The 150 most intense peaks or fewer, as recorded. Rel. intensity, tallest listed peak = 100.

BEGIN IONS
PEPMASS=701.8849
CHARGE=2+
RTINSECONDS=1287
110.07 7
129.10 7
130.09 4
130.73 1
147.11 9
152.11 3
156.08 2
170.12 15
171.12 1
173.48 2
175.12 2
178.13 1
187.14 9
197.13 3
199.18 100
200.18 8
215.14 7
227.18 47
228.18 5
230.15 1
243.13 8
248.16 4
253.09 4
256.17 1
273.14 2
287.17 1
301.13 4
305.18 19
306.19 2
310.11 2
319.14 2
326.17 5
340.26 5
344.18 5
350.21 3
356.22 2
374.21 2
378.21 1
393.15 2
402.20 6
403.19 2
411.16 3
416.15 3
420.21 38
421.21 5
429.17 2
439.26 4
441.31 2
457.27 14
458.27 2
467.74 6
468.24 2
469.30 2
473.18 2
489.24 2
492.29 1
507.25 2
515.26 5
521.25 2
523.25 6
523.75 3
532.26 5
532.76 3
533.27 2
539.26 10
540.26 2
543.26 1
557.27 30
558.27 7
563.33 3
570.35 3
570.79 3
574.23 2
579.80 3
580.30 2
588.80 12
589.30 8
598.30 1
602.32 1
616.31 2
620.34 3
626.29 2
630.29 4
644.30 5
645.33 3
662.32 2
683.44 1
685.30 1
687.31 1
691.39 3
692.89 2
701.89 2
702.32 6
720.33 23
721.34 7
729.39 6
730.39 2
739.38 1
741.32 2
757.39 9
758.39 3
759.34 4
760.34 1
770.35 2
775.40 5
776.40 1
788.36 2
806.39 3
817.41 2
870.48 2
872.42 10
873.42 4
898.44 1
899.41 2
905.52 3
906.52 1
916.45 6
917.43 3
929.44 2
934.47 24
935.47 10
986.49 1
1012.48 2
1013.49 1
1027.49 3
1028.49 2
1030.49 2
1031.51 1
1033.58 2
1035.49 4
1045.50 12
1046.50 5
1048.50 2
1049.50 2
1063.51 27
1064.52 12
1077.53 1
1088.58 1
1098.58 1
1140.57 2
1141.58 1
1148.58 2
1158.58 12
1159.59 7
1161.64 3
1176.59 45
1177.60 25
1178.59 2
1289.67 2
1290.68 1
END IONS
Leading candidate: LILEK(+86.04)YHDGTK, probability 0.90
Modifications: hydroxyisobutyrylation on K5
Error: +3.5 ppm
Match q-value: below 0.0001
Source protein: 2',3'-cyclic-nucleotide 3'-phosphodiesterase (Cnp, P16330)
Location: 69-79
Protein's organism: Mus musculus
Measured neutral mass: 1401.755 Da
Residues whose order the peaks leave open: none
Annotation:
ion	m/z
y1 +K	147.11
y2 +T	248.16
y3 +G	305.18
y4 +D	420.21
y5 +H	557.27
y6 +Y	720.33
y7 +K(+86.04)	934.47
y7++	467.74
y8 +E	1063.51
y8++	532.26
y9 +L	1176.59
y9++	588.80
y10 +I	1289.67
b2 +LI	227.18
b3 +L	340.26
b4 +E	469.30
b5 +K(+86.04)	683.44
b8 +YHD	1098.58
y1-H2O	129.10
y1-NH3	130.09
y2-H2O	230.15
y3-H2O	287.17
y4-H2O	402.20
y5-H2O	539.26
y7-H2O	916.45
y7-NH3	917.43
y8-H2O	1045.50
y8-H2O++	523.25
y9-H2O	1158.58
y9-H2O++	579.80
a2	199.18
a4	441.31
p-H2O++	692.89
p++	701.89
int(LE-CO)	215.14
int(LE)	243.13
int(HD)	253.09
int(YH-CO)	273.14
int(YH)	301.13
int(HDG)	310.11
int(EK(+86.04)-H2O)	326.17
int(EK(+86.04))	344.18
int(K(+86.04)Y-CO)	350.21
int(ILE)	356.22
int(K(+86.04)Y)	378.21
int(HDGT)	411.16
int(LEK(+86.04)-H2O)	439.26
int(LEK(+86.04))	457.27
int(YHDG)	473.18
int(EK(+86.04)Y-H2O)	489.24
int(EK(+86.04)Y)	507.25
int(K(+86.04)YH)	515.26
int(ILEK(+86.04))	570.35
int(K(+86.04)YHD)	630.29
int(EK(+86.04)YH)	644.30
H immonium	110.07
a2 isotope	200.18
b2 isotope	228.18
y3 isotope	306.19
int(LEK(+86.04)) isotope	458.27
y7++ isotope	468.24
y8-H2O++ isotope	523.75
y8++ isotope	532.76
y5-H2O isotope	540.26
y5 isotope	558.27
y9-H2O++ isotope	580.30
y9++ isotope	589.30
y6 isotope	721.34
y7 isotope	935.47
y8-H2O isotope	1046.50
y8 isotope	1064.52
y9-H2O isotope	1159.59
y9 isotope	1177.60
y9 2nd isotope	1178.59
y10 isotope	1290.68

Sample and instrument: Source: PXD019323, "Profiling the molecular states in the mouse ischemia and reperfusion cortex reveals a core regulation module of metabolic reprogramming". Source species: Mus musculus. The study examines how lactate accumulating during the ischemia stage of ischemic stroke affects brain injury through protein lysine lactylation. Label-free proteome and lactylproteome profiling compared mouse ischemic cortex from sham mice, mice after 6 h ischemia, and mice after 1.5 h ischemia plus 24 h reperfusion, with three replicates per group. Proteolysis was carried out with trypsin. Fragmentation was carried out by HCD, with Q Exactive Plus as the instrument.